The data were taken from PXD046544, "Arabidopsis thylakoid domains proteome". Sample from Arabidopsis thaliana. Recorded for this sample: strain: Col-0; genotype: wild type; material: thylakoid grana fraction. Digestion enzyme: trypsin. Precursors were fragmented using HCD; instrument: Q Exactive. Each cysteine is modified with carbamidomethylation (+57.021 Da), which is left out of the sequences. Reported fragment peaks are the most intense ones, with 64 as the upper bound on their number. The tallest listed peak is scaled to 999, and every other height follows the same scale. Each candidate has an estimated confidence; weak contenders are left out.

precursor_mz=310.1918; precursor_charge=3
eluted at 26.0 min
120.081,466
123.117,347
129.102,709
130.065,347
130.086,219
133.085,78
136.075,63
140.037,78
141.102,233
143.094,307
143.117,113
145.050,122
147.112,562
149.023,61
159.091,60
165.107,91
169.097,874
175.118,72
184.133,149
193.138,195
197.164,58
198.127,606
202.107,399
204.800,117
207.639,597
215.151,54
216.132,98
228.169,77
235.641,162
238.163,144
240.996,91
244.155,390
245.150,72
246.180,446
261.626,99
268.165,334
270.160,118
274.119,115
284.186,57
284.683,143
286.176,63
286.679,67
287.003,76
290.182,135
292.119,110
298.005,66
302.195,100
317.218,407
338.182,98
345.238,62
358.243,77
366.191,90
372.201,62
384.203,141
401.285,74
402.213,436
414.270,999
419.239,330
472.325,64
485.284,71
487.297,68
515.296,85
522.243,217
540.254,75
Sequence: KSWIPAVK [confident, 99%]
Mods: none
Chemical formula: C45H73N11O10
Monoisotopic mass: 927.5542 Da
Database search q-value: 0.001
Neutral mass: 927.554 Da
Assigned peaks:
  129.102 y1-18
  130.086 y1-17
  147.112 y1
  159.091 imm(W)
  207.639 y4^2
  216.132 b2
  228.169 y2-18
  246.180 y2
  268.165 int PAV
  317.218 y3
  384.203 b3-18
  402.213 b3
  414.270 y4
  515.296 b4